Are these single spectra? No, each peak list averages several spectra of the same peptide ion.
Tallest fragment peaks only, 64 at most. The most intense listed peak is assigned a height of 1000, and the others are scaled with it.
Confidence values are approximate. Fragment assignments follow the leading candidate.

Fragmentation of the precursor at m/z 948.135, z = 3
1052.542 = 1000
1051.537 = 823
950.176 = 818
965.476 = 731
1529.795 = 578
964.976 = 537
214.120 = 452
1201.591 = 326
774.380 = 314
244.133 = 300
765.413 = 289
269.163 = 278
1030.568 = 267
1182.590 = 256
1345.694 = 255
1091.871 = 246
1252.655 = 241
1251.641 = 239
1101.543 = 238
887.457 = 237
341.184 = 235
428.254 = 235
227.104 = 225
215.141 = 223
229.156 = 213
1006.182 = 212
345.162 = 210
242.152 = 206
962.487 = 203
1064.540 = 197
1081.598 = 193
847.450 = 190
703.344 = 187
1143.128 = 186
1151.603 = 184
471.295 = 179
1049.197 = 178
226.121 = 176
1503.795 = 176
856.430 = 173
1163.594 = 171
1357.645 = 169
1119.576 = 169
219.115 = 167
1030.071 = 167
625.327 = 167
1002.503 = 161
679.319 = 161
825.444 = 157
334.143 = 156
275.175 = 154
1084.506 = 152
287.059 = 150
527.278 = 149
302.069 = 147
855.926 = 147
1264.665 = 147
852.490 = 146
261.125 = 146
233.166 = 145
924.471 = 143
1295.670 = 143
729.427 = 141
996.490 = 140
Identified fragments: y5 (625.327); y7 +SL (825.444); y9 +PE (1051.537); y11 +TV (1251.641); y9+i (1052.542); y11+i (1252.655)
Hits:
#1 NGNLSNTAWAALQSYTVPESLTVDYK 0.60
#2 something else 0.40

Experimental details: The material is from Escherichia coli. The data were collected using HCD fragmentation.